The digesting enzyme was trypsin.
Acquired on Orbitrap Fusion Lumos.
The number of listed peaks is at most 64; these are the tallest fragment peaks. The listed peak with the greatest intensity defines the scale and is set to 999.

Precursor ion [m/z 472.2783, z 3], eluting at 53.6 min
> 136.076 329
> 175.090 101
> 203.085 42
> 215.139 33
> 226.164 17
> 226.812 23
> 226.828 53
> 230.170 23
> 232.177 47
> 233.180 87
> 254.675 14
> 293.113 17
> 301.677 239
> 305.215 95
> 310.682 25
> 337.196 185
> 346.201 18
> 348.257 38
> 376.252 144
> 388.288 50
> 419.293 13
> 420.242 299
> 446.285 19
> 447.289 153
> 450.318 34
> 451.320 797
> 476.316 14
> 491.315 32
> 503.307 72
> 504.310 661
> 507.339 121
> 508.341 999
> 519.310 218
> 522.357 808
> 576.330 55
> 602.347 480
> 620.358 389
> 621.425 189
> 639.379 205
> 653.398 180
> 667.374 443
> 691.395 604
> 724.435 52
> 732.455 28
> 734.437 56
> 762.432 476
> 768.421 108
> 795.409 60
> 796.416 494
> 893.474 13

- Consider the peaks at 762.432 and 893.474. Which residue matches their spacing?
  A gap of 131.042 fits methionine (M), residue mass 131.040.

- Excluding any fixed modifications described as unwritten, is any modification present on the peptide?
  Yes. Modification list: a TMTpro tag on the N-terminus and a TMTpro tag on K8.

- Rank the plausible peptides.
  [TMTpro]-DVTAAMAK[TMTpro] (confident)

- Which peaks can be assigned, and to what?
  175.090 [int. AM-CO] | 203.085 [int. AM] | 226.164 [y1²⁺] | 305.215 [cleaved tag] | 420.242 [b1] | 451.320 [y1] | 491.315 [a2] | 519.310 [b2] | 522.357 [y2] | 602.347 [b3-H2O] | 620.358 [b3] | 653.398 [y3] | 691.395 [b4] | 724.435 [y4] | 734.437 [a5] | 762.432 [b5] | 893.474 [b6]
Apparently also in the isolation window: [TMTpro]-AAGYELGK[TMTpro] (3+, m/z 472.95): 447.289 [b2] | 504.310 [b3] | 508.341 [y2] | 621.425 [y3] | 667.374 [b4] | 796.416 [b5]